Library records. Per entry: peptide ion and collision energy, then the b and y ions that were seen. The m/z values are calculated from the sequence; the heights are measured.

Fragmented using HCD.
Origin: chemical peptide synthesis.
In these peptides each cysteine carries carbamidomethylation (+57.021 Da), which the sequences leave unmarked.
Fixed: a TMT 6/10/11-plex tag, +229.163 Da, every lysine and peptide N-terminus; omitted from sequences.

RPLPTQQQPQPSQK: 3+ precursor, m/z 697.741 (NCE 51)
193.639 : 50 b1^2+ | 242.166 : 50 b2^2+ | 298.708 : 180 b3^2+ |
347.234 : 220 b4^2+ | 376.276 : 999 y1 | 386.271 : 879 b1 |
397.758 : 210 b5^2+ | 461.787 : 390 b6^2+ | 483.324 : 120 b2 |
504.334 : 500 y2 | 525.817 : 290 b7^2+ | 589.846 : 50 b8^2+ |
591.366 : 849 y3 | 596.408 : 240 b3 | 794.509 : 240 b5 |
816.478 : 20 y5 | 913.530 : 80 y6 | 922.567 : 310 b6 |
1050.626 : 110 b7 | 1178.684 : 20 b8

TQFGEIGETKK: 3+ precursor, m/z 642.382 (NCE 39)
331.218 : 999 b1 | 367.270 : 170 y2^2+ | 376.276 : 759 y1 |
417.794 : 849 y3^2+ | 459.276 : 899 b2 | 482.316 : 160 y4^2+ |
510.826 : 589 y5^2+ | 567.368 : 839 y6^2+ | 606.345 : 370 b3 |
631.890 : 120 y7^2+ | 660.400 : 689 y8^2+ | 663.366 : 340 b4 |
733.534 : 110 y2 | 733.935 : 629 y9^2+ | 775.435 : 150 b10^2+ |
792.409 : 839 b5 | 797.964 : 400 y10^2+ | 834.581 : 190 y3 |
905.493 : 250 b6 | 962.514 : 130 b7 | 963.624 : 70 y4 |
1020.645 : 400 y5 | 1091.557 : 150 b8 | 1133.729 : 110 y6 |
1192.605 : 60 b9 | 1319.793 : 100 y8

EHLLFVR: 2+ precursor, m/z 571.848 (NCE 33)
175.119 : 999 y1 | 274.187 : 80 y2 | 359.213 : 420 b1 |
361.724 : 480 b4^2+ | 392.745 : 50 y6^2+ | 421.256 : 210 y3 |
435.258 : 390 b5^2+ | 484.792 : 70 b6^2+ | 496.272 : 350 b2 |
534.340 : 130 y4 | 609.356 : 440 b3 | 647.424 : 160 y5 |
722.440 : 420 b4 | 784.483 : 400 y6 | 869.508 : 370 b5 |
968.577 : 170 b6

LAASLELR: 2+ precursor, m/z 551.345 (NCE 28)
175.119 : 250 y1 | 288.203 : 999 y2 | 343.254 : 140 b1 |
414.291 : 40 b2 | 485.328 : 50 b3 | 530.330 : 40 y4 |
572.361 : 60 b4 | 617.362 : 20 y5 | 685.445 : 60 b5 |
688.399 : 30 y6 | 759.436 : 80 y7 | 814.487 : 370 b6 |
927.571 : 50 b7

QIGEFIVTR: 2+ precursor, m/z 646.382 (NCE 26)
175.119 : 899 y1 | 276.167 : 100 y2 | 358.229 : 999 b1 |
375.235 : 130 y3 | 471.313 : 509 b2 | 488.319 : 50 y4 |
528.334 : 110 b3 | 635.388 : 629 y5 | 657.377 : 779 b4 |
804.445 : 729 b5 | 821.452 : 799 y7 | 917.529 : 929 b6 |
934.536 : 919 y8 | 1016.598 : 679 b7 | 1117.646 : 490 b8

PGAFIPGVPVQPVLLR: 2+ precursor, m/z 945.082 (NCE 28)
602.350 : 400 b4 | 715.434 : 999 b5 | 921.588 : 200 y8 |
968.577 : 200 b8 | 1174.731 : 599 y11

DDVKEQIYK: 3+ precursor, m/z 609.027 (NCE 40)
345.197 : 999 b1 | 376.276 : 729 y1 | 458.779 : 80 b4^2+ |
460.224 : 460 b2 | 523.300 : 160 b5^2+ | 539.339 : 410 y2 |
587.329 : 250 b6^2+ | 633.895 : 60 y6^2+ | 643.871 : 90 b7^2+ |
652.423 : 170 y3 | 683.429 : 240 y7^2+ | 740.942 : 190 y8^2+ |
780.482 : 120 y4 | 909.524 : 80 y5

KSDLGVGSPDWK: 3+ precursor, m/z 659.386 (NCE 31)
294.218 : 30 b1^2+ | 337.734 : 20 b2^2+ | 376.276 : 210 y1 |
387.721 : 450 y4^2+ | 395.247 : 999 b3^2+ | 431.237 : 80 y5^2+ |
451.789 : 130 b4^2+ | 480.300 : 420 b5^2+ | 529.834 : 549 b6^2+ |
558.345 : 460 b7^2+ | 562.355 : 779 y2 | 587.428 : 20 b1 |
601.861 : 829 b8^2+ | 650.387 : 20 b9^2+ | 677.382 : 180 y3 |
707.901 : 729 b10^2+ | 774.435 : 689 y4 | 789.487 : 100 b3 |
800.940 : 50 b11^2+ | 861.467 : 120 y5 | 918.488 : 440 y6 |
959.593 : 110 b5 | 1017.557 : 50 y7 | 1058.661 : 100 b6 |
1074.578 : 110 y8 | 1115.682 : 100 b7 | 1187.662 : 240 y9 |
1202.714 : 190 b8 | 1302.689 : 10 y10 | 1389.721 : 20 y11 |
1414.794 : 30 b10